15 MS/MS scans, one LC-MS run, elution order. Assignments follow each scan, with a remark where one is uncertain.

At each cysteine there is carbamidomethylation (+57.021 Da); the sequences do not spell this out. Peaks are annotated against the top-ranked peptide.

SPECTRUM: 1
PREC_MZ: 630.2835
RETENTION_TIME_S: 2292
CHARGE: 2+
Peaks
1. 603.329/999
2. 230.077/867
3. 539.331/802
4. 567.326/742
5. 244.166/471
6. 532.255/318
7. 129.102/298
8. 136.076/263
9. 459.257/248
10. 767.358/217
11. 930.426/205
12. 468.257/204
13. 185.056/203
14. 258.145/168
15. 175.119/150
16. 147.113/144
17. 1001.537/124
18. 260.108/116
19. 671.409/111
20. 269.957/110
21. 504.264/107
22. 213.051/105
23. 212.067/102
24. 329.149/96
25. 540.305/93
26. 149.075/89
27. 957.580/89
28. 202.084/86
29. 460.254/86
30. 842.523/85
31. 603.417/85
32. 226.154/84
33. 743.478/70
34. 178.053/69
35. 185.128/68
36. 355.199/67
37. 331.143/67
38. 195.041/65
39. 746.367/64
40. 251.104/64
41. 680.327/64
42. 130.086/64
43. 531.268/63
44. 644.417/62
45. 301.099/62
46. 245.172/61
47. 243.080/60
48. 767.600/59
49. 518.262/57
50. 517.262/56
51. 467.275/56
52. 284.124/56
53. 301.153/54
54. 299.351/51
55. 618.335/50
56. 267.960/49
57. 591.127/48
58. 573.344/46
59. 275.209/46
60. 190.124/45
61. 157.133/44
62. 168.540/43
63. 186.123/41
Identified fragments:
| m/z | ion |
|---|---|
| 147.113 | y(1) +K |
| 244.166 | y(2) +P |
| 517.262 | y(5) +GSE |
| 680.327 | y(6) +Y |
| 767.358 | y(7) +S |
| 930.426 | y(8) +Y |
| 230.077 | b(2) +DN |
| 329.149 | b(3) +V |
| 129.102 | y(1)-H2O |
| 130.086 | y(1)-NH3 |
| 226.154 | y(2)-H2O |
| 355.199 | y(3)-H2O |
| 212.067 | b(2)-H2O |
| 213.051 | b(2)-NH3 |
| 202.084 | a(2) |
| 301.153 | a(3) |
| 136.076 | imm. Y |
| 518.262 | y(5) M+1 |
Candidate: DNVYSYGSEPK isolated at M+1 (prob. 0.99)
Elemental formula: C55H79N13O21
Explained intensity: 34%
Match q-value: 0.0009
Observed mass: 1258.552 Da (M+1 peak)

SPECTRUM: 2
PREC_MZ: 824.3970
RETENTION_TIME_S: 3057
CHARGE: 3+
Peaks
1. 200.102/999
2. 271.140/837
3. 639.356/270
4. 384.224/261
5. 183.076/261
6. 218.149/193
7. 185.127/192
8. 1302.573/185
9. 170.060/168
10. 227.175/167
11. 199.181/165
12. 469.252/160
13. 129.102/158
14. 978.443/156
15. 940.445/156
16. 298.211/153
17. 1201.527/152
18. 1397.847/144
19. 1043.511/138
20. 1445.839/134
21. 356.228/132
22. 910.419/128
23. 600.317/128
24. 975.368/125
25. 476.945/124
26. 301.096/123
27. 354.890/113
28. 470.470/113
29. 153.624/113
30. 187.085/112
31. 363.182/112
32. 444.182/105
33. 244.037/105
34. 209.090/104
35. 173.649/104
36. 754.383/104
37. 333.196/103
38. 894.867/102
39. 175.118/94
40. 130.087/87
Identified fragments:
| m/z | ion |
|---|---|
| 218.149 | y(2) +AK |
| 469.252 | y(4) +NH |
| 639.356 | y(6) +GI |
| 754.383 | y(7) +D |
| 940.445 | y(9) +GE |
| 1201.527 | y(11) +CT |
| 1302.573 | y(12) +T |
| 200.102 | b(2) +AQ |
| 271.140 | b(3) +A |
| 384.224 | b(4) +I |
| 129.102 | y(1)-H2O |
| 130.087 | y(1)-NH3 |
| 183.076 | b(2)-NH3 |
| 356.228 | a(4) |
| 185.127 | AI internal |
| 199.181 | II-CO internal |
| 227.175 | II internal |
| 298.211 | AII internal |
Candidate: AQAIIINSGNANTCTGEDGINHAK isolated at M+2 (prob. 0.65); else AQAIIINSGN[Deamidated]ANTCTGEDGINHAK isolated at M+1 (prob. 0.10); else AQAIIIN[Deamidated]SGNANTCTGEDGINHAK isolated at M+1 (prob. 0.10); else AQAIIINSGNAN[Deamidated]TCTGEDGINHAK isolated at M+1 (prob. 0.05)
Either deamidation, or the instrument picked a heavier isotope.
Observed mass: 2470.169 Da (M+2 peak)

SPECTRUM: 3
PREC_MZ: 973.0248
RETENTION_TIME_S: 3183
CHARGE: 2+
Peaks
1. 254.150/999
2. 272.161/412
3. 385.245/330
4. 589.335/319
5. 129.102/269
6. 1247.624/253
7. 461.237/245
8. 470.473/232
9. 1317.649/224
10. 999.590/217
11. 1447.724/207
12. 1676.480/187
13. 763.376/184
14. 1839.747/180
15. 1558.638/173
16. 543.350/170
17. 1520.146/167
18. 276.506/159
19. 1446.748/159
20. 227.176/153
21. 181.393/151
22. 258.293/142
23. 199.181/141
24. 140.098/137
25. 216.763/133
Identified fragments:
| m/z | ion |
|---|---|
| 461.237 | y(4) |
| 589.335 | y(5) +K |
| 1247.624 | y(11) |
| 272.161 | b(3) +GTL |
| 385.245 | b(4) +L |
| 129.102 | y(1)-H2O |
| 254.150 | b(3)-H2O |
| 199.181 | LL-CO internal |
| 227.176 | LL internal |
Candidate: GTLLLAQNTSEQVKENAK isolated at M+1 (prob. 0.90)
Elemental formula: C82H142N24O30
Explained intensity: 53%
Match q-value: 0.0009
Observed mass: 1944.035 Da (M+1 peak)

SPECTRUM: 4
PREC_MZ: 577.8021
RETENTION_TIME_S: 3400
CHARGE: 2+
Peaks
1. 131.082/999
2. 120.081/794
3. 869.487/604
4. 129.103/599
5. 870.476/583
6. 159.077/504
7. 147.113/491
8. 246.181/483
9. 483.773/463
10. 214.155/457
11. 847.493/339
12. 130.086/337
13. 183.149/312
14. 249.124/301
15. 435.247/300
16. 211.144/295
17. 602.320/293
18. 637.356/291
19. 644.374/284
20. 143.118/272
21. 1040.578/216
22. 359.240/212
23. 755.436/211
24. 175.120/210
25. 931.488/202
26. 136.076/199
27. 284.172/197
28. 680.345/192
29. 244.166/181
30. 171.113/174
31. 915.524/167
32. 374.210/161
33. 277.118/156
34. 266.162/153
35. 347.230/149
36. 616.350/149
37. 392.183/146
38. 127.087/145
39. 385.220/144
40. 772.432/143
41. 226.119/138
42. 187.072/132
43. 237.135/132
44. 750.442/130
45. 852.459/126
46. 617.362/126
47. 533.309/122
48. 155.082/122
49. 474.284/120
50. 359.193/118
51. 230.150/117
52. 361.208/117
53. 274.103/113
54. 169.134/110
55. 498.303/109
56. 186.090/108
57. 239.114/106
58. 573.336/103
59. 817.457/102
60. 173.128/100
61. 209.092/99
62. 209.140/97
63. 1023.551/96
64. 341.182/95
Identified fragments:
| m/z | ion |
|---|---|
| 175.120 | y(1) +R |
| 359.240 | y(3) +AL |
| 573.336 | y(5) +VD |
| 644.374 | y(6) +A |
| 772.432 | y(7) +Q |
| 869.487 | y(8) +P |
| 435.247 | y(8)++ |
| 483.773 | y(9)++ +P |
| 1023.551 | y(10) +G |
| 852.459 | y(8)-NH3 |
Candidate: MGPPQAVDALR (prob. 0.99)
Elemental formula: C49H83N15O15S
Explained intensity: 17%
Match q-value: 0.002
Observed mass: 1153.590 Da

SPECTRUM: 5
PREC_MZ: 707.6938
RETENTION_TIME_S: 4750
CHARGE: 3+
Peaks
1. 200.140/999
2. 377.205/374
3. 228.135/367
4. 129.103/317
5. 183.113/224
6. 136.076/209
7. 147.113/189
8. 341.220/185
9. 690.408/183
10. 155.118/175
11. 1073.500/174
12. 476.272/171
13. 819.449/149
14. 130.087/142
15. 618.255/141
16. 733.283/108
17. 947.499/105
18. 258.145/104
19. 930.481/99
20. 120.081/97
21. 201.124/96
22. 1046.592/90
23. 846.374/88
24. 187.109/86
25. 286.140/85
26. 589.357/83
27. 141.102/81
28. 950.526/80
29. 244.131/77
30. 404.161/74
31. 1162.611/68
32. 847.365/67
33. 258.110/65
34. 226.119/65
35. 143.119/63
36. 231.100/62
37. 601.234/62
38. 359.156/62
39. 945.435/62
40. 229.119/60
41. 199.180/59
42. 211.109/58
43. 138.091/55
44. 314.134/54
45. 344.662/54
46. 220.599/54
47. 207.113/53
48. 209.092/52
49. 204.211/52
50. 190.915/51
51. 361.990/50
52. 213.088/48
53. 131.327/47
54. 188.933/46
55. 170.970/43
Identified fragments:
| m/z | ion |
|---|---|
| 147.113 | y(1) +K |
| 377.205 | y(3) +TE |
| 476.272 | y(4) +V |
| 589.357 | y(5) +L |
| 690.408 | y(6) +T |
| 819.449 | y(7) +E |
| 947.499 | y(8) +Q |
| 1046.592 | y(9) +V |
| 228.135 | b(2) +NL |
| 341.220 | b(3) +I |
| 1073.500 | b(9) |
| 129.103 | y(1)-H2O |
| 130.087 | y(1)-NH3 |
| 258.145 | y(2)-H2O |
| 930.481 | y(8)-NH3 |
| 211.109 | b(2)-NH3 |
| 200.140 | a(2) |
| 183.113 | VT-H2O internal |
| 201.124 | VT internal |
| 213.088 | ET-H2O internal |
| 231.100 | ET internal |
| 244.131 | DK internal |
| 258.110 | QE internal |
| 359.156 | DKD internal |
| 404.161 | CDK internal |
Candidate: NLICDKDVDVQETLVTEK isolated at M+2 (prob. 0.99)
Elemental formula: C89H151N23O34S
Explained intensity: 67%
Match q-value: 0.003
Observed mass: 2120.060 Da (M+2 peak)

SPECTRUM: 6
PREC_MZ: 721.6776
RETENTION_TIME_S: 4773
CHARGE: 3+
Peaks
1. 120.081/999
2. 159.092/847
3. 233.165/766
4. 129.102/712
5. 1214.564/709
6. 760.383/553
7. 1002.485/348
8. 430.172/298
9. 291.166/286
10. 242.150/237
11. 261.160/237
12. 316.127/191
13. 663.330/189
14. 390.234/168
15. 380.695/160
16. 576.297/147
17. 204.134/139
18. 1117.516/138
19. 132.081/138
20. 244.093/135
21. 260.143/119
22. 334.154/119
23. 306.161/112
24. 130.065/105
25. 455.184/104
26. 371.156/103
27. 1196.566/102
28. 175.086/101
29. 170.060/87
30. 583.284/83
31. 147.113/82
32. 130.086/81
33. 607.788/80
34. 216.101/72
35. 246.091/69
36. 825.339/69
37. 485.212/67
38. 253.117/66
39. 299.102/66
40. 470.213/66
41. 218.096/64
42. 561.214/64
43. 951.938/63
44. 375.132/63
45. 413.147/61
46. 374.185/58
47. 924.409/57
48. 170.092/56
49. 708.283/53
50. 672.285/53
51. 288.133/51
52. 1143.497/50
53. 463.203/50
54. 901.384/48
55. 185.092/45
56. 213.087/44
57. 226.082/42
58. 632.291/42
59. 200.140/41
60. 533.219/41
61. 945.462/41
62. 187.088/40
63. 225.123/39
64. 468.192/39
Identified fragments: nothing assigned
Candidate: no confident match
Observed mass: 2162.011 Da

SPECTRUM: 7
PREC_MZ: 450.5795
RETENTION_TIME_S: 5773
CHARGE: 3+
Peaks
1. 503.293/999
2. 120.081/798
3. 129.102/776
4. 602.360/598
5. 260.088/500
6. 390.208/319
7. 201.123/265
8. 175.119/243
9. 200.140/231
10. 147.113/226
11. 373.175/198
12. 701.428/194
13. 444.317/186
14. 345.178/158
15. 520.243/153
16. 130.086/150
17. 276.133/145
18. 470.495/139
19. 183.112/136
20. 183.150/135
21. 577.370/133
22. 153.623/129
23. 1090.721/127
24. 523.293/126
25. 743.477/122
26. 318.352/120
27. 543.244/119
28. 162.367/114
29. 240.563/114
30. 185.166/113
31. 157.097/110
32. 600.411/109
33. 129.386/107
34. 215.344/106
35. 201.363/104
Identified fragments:
| m/z | ion |
|---|---|
| 175.119 | y(1) +R |
| 390.208 | y(3) +SQ |
| 503.293 | y(4) +I |
| 602.360 | y(5) +V |
| 701.428 | y(6) +V |
| 260.088 | b(3) +SGD |
| 373.175 | b(4) +I |
| 520.243 | b(5) +F |
| 345.178 | a(4) |
| 183.112 | IS-H2O internal |
| 201.123 | IS internal |
| 276.133 | FQ internal |
| 120.081 | imm. F |
Candidate: SGDIFQVVISQR isolated at M+1 (prob. 0.99)
Elemental formula: C59H97N17O19
Explained intensity: 57%
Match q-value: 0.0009
Observed mass: 1348.717 Da (M+1 peak)

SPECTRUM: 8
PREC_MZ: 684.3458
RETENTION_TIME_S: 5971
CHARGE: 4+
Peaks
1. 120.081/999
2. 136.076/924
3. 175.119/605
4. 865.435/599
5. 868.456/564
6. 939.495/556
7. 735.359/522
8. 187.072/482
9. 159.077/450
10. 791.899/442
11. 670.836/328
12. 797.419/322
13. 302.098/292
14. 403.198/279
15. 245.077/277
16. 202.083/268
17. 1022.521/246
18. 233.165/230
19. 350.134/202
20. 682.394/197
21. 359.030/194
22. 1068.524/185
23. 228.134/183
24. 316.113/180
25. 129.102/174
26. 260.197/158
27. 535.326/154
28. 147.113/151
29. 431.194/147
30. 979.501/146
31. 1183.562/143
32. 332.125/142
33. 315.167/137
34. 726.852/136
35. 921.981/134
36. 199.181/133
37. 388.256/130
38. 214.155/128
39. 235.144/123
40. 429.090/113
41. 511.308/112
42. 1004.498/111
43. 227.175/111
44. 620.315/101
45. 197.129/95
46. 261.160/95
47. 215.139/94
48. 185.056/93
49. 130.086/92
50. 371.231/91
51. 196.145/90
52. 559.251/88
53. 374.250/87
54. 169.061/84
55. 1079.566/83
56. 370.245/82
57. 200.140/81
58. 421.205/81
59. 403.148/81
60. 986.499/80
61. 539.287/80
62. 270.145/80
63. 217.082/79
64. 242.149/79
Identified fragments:
| m/z | ion |
|---|---|
| 175.119 | y(1) +R |
| 374.250 | y(3) +AK |
| 511.308 | y(4) +H |
| 620.315 | y(10)++ |
| 670.836 | y(11)++ +T |
| 735.359 | y(12)++ +E |
| 791.899 | y(13)++ +L |
| 865.435 | y(14)++ +F |
| 921.981 | y(15)++ +I |
| 1022.521 | y(17)++ +SN |
| 187.072 | b(2) +EG |
| 350.134 | b(3) +Y |
| 1004.498 | b(9) |
| 726.852 | y(12)-NH3++ |
| 169.061 | b(2)-H2O |
| 332.125 | b(3)-H2O |
| 431.194 | b(4)-H2O |
| 559.251 | b(5)-H2O |
| 986.499 | b(9)-H2O |
| 159.077 | a(2) |
| 200.140 | AK internal |
| 202.083 | SN internal |
| 214.155 | QI-CO internal |
| 228.134 | VQ internal |
| 233.165 | IF-CO internal |
| 242.149 | QI internal |
| 261.160 | IF internal |
| 315.167 | ISN internal |
| 120.081 | imm. F |
| 136.076 | imm. Y |
Candidate: EGYVQISNIFLETAENEREHAKR isolated at M+1 (prob. 0.98)
Elemental formula: C118H185N35O40
Explained intensity: 59%
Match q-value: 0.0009
Observed mass: 2733.354 Da (M+1 peak)

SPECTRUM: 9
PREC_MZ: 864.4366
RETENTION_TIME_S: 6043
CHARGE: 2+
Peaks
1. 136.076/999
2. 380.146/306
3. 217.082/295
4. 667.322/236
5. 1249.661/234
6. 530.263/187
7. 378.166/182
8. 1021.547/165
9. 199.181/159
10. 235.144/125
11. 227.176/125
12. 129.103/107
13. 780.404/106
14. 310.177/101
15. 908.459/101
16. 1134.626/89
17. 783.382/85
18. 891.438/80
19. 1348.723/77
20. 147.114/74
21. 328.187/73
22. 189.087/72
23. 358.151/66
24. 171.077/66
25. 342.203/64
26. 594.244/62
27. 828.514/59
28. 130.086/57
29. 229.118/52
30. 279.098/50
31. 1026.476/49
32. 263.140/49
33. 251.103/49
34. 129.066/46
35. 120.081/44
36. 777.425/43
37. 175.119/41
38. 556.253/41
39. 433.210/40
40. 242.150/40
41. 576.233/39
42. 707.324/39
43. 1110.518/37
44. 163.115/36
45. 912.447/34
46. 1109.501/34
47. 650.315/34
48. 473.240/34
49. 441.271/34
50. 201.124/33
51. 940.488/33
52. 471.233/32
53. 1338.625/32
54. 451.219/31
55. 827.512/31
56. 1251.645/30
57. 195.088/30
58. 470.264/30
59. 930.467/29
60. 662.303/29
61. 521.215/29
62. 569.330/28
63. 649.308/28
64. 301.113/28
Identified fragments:
| m/z | ion |
|---|---|
| 175.119 | y(1) +R |
| 556.253 | y(4) +SYM |
| 783.382 | y(7) +GGL |
| 1026.476 | y(9) +NE |
| 227.176 | b(2) +LI |
| 441.271 | b(4) +VD |
| 1109.501 | y(10)-CH4SO |
| 199.181 | a(2) |
| 301.113 | NEG internal |
| 328.187 | IVD internal |
| 136.076 | imm. Y |
Candidate: LIVDLM[Oxidation]NEGGLSYMR isolated at M+1 (prob. 0.60); else anything else (prob. 0.40)
Observed mass: 1726.859 Da (M+1 peak)

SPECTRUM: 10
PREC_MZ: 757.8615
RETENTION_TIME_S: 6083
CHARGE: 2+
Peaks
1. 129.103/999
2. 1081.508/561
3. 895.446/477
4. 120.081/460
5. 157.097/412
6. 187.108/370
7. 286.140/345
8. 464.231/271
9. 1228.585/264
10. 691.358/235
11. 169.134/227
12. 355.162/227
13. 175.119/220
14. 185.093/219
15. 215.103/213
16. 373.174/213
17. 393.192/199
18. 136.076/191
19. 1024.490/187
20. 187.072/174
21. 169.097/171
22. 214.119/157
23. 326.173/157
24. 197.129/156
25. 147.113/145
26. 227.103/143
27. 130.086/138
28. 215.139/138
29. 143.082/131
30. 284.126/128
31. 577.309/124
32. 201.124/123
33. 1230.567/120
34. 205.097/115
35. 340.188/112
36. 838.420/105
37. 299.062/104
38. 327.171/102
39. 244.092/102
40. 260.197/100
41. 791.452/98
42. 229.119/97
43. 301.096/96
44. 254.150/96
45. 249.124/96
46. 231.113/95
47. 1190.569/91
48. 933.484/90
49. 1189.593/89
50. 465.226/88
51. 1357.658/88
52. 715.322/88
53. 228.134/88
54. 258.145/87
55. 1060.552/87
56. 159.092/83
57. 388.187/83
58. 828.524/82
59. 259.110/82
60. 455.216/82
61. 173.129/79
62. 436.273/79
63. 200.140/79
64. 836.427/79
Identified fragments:
| m/z | ion |
|---|---|
| 175.119 | y(1) +R |
| 393.192 | y(3) +SM |
| 464.231 | y(4) +A |
| 577.309 | y(5) +I |
| 691.358 | y(6) +N |
| 838.420 | y(7) +F |
| 895.446 | y(8) +G |
| 1024.490 | y(9) +E |
| 1081.508 | y(10) +G |
| 1228.585 | y(11) +F |
| 157.097 | b(2) +GV |
| 286.140 | b(3) +E |
| 129.103 | a(2) |
| 258.145 | a(3) |
| 187.072 | GE internal |
| 200.140 | NI-CO internal |
| 201.124 | VE-CO internal |
| 205.097 | FG internal |
| 228.134 | NI internal |
| 229.119 | VE internal |
| 244.092 | GEG internal |
| 120.081 | imm. F |
Candidate: GVEFGEGFNIASMR isolated at M+1 (prob. 0.99)
Elemental formula: C66H100N18O21S
Explained intensity: 51%
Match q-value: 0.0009
Observed mass: 1513.708 Da (M+1 peak)

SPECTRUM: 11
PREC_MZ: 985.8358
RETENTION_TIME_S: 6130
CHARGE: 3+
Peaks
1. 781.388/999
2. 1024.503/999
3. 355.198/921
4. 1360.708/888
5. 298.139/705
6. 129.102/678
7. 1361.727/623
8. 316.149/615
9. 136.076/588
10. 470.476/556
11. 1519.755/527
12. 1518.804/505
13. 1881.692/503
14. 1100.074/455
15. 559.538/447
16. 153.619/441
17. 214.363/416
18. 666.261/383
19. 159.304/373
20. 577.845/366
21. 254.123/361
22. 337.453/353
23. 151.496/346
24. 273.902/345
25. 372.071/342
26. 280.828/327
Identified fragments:
| m/z | ion |
|---|---|
| 781.388 | y(7) |
| 1024.503 | y(10) +GSV |
| 1518.804 | y(15) |
| 1100.074 | y(22)++ |
| 316.149 | b(3) +DSI |
| 298.139 | b(3)-H2O |
| 355.198 | PEK internal |
| 136.076 | imm. Y |
Candidate: DSIIYYAGPTPEKPGNIIGSVGPTTSYR isolated at M+2 (prob. 0.60); else anything else (prob. 0.40)
Observed mass: 2954.486 Da (M+2 peak)

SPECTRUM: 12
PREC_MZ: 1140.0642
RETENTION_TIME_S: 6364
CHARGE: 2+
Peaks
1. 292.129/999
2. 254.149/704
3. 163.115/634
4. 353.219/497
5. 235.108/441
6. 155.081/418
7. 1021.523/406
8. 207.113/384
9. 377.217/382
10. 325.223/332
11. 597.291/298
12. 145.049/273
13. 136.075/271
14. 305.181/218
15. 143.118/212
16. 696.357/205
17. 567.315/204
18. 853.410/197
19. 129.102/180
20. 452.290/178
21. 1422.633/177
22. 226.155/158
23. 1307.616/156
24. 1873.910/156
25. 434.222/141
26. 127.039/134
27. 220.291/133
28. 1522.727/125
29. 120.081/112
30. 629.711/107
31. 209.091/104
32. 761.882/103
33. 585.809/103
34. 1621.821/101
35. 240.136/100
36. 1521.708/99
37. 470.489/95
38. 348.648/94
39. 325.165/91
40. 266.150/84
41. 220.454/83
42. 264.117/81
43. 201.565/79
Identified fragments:
| m/z | ion |
|---|---|
| 305.181 | y(3) +ASK |
| 434.222 | y(4) +E |
| 597.291 | y(5) +Y |
| 696.357 | y(6) +V |
| 1021.523 | y(9) +PVE |
| 1307.616 | y(12) +GND |
| 1422.633 | y(13) +D |
| 1521.708 | y(14) +V |
| 1873.910 | y(18) |
| 235.108 | b(2) +AY |
| 292.129 | b(3) +G |
| 129.102 | y(1)-H2O |
| 207.113 | a(2) |
| 254.149 | PGV internal |
| 353.219 | PGVV internal |
| 452.290 | PGVVV internal |
| 567.315 | PGVVVD internal |
| 136.075 | imm. Y |
Candidate: AYGIPGVVVDGNDPVEVYEASK isolated at M+1 (prob. 0.99)
Elemental formula: C102H156N24O35
Explained intensity: 57%
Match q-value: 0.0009
Observed mass: 2278.114 Da (M+1 peak)

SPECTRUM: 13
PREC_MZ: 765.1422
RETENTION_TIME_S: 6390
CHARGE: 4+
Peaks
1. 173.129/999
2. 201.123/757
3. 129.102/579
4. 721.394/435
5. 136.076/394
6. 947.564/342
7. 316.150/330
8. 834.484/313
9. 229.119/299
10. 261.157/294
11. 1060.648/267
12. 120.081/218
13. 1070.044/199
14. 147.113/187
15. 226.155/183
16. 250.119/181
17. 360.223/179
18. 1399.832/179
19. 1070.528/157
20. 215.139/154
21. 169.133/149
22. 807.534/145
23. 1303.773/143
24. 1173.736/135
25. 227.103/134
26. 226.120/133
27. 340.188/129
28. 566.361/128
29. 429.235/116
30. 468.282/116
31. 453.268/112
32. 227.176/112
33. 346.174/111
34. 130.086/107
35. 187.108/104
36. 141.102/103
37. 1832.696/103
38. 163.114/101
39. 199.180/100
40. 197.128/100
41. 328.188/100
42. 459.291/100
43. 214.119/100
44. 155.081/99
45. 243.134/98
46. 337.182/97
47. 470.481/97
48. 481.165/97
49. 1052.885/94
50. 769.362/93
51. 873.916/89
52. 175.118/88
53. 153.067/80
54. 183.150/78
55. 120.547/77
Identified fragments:
| m/z | ion |
|---|---|
| 147.113 | y(1) +K |
| 261.157 | y(2) +N |
| 360.223 | y(3) +V |
| 459.291 | y(4) +V |
| 201.123 | b(2) +TV |
| 316.150 | b(3) +D |
| 429.235 | b(4) +L |
| 129.102 | y(1)-H2O |
| 130.086 | y(1)-NH3 |
| 173.129 | a(2) |
| 328.188 | VDL internal |
| 136.076 | imm. Y |
Candidate: TVDLVNYISLQMEENHEQPDKIVVNK isolated at M+2 (prob. 0.85); else anything else (prob. 0.15)
Elemental formula: C133H215N35O45S
Explained intensity: 40%
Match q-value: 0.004
Observed mass: 3056.540 Da (M+2 peak)

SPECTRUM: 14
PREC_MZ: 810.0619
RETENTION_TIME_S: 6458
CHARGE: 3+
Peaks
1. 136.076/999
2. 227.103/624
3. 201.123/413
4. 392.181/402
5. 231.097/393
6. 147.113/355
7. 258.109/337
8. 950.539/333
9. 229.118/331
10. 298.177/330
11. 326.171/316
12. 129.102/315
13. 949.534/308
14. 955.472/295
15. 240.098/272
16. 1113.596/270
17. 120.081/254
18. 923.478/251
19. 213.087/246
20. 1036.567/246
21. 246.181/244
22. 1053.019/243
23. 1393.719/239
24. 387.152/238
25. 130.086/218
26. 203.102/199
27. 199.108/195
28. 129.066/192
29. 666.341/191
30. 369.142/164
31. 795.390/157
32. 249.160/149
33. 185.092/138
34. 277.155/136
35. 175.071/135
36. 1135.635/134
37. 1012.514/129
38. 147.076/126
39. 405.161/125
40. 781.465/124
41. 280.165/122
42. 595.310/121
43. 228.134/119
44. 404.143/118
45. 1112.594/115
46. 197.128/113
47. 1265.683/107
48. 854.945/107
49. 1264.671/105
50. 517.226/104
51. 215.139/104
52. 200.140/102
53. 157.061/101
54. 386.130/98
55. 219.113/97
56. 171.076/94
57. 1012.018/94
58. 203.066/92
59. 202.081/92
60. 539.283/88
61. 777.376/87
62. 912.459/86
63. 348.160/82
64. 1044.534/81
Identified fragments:
| m/z | ion |
|---|---|
| 147.113 | y(1) +K |
| 246.181 | y(2) +V |
| 595.310 | y(5) +GYE |
| 666.341 | y(6) +A |
| 795.390 | y(7) +E |
| 923.478 | y(8) +K |
| 1036.567 | y(9) +I |
| 1135.635 | y(10) +V |
| 1264.671 | y(11) +E |
| 1393.719 | y(12) +E |
| 955.472 | y(17)++ |
| 1012.018 | y(18)++ +I |
| 175.071 | b(2) +SS |
| 405.161 | b(4) +TE |
| 129.102 | y(1)-H2O |
| 130.086 | y(1)-NH3 |
| 777.376 | y(7)-H2O |
| 157.061 | b(2)-H2O |
| 258.109 | b(3)-H2O |
| 387.152 | b(4)-H2O |
| 147.076 | a(2) |
| 392.181 | YEV internal |
| 404.143 | SDSN internal |
| 136.076 | imm. Y |
| 1012.514 | y(18)++ M+1 |
| 1265.683 | y(11) M+1 |
Candidate: SSTEISDSNIEEVIKEAGYEVK isolated at M+1 (prob. 0.90); else SSTEISDSN[Deamidated]IEEVIKEAGYEVK (prob. 0.05)
Either deamidation, or the instrument picked a heavier isotope.
Elemental formula: C103H167N25O42
Explained intensity: 44%
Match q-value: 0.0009
Observed mass: 2427.164 Da (M+1 peak)

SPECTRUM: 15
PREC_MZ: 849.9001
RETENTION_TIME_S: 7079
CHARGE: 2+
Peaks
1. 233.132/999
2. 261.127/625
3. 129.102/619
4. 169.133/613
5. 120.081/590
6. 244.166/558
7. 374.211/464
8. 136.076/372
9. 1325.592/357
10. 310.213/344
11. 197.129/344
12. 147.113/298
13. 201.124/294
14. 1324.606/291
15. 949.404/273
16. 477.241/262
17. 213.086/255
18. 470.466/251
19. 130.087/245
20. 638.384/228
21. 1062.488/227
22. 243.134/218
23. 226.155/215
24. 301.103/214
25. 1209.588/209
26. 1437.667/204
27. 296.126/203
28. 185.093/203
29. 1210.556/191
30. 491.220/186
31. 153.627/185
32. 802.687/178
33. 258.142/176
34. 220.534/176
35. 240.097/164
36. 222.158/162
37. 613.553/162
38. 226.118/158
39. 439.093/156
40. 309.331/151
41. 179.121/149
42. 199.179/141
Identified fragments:
| m/z | ion |
|---|---|
| 147.113 | y(1) +K |
| 949.404 | y(8) |
| 1062.488 | y(9) +L |
| 1209.588 | y(10) +F |
| 1324.606 | y(11) +D |
| 1437.667 | y(12) +L |
| 261.127 | b(2) +M[Oxidation]L |
| 374.211 | b(3) +L |
| 129.102 | y(1)-H2O |
| 130.087 | y(1)-NH3 |
| 258.142 | y(2)-H2O |
| 197.129 | b(2)-CH4SO |
| 310.213 | b(3)-CH4SO |
| 233.132 | a(2) |
| 120.081 | imm. F |
Candidate: M[Oxidation]LLDFLDDLENSEK isolated at M+1 (prob. 0.90)
Elemental formula: C73H116N16O28S
Explained intensity: 48%
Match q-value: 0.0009
Observed mass: 1697.786 Da (M+1 peak)

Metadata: The digest was prepared with trypsin. The peptide ions were fragmented by HCD; the mass spectrometer was Q Exactive.